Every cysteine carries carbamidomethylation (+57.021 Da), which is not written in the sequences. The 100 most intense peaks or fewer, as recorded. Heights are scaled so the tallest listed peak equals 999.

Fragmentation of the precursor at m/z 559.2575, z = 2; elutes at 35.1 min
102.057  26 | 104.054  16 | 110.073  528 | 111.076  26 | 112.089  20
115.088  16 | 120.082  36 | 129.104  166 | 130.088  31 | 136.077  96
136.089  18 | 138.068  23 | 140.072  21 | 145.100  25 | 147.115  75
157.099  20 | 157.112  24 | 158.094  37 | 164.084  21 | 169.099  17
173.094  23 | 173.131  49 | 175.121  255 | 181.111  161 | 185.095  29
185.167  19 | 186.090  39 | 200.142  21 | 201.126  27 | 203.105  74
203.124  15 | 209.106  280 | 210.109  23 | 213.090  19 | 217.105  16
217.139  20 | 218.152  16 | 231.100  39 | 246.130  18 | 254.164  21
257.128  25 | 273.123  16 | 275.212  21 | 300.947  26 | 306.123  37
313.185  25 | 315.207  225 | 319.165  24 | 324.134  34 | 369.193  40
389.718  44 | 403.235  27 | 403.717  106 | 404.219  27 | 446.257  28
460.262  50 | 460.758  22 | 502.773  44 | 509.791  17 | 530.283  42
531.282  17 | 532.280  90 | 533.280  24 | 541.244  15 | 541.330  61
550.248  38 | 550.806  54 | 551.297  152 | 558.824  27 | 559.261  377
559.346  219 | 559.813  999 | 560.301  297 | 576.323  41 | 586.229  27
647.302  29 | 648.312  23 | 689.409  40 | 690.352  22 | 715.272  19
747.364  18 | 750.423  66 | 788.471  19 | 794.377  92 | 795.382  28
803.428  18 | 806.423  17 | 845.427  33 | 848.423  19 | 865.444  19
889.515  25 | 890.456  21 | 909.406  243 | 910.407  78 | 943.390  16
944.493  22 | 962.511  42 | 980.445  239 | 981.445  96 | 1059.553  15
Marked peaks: 102.057 = E immonium, 110.073 = H immonium, 111.076 = H immonium 13C, 112.089 = R-NH3 immonium, 120.082 = F immonium, 157.112 = y1-H2O+, 158.094 = y1-NH3+, 175.121 = y1+, 181.111 = a2+, 209.106 = b2+, 210.109 = b2+ 13C, 273.123 = y2-NH3+, 306.123 = b3-H2O+, 324.134 = b3+, 403.235 = y3+, 532.280 = y4+, 533.280 = y4+ 13C, 550.248 = prec-H2O++, 586.229 = b5+, 647.302 = y5+, 648.312 = y5+ 13C, 715.272 = b6+, 794.377 = y6+, 795.382 = y6+ 13C, 909.406 = y7+, 910.407 = y7+ 13C, 943.390 = b8+, 980.445 = y8+, 981.445 = y8+ 13C
Suggested sequence: HADFDELDR
Probability: 99%
Formula: C47H68N14O18
Calculated monoisotopic mass: 1116.4836 Da
Error: +15.1 ppm
Intensity explained: 37%
Backbone bonds with an ion: 7 of 8
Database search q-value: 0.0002
Source protein: N-acetylglucosamine-6-phosphate deacetylase (nagA, A0AAW9JMH8)
Organism: Carnobacterium maltaromaticum
Neutral mass: 1116.500 Da

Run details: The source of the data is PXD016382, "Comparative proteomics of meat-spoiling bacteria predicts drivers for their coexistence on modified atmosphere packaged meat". Sample conditions: material: bacterial cells; medium: meat simulation medium; time: exponential growth phase. The enzyme used for digestion was trypsin. Note that the data were acquired on Q Exactive HF-X with HCD fragmentation.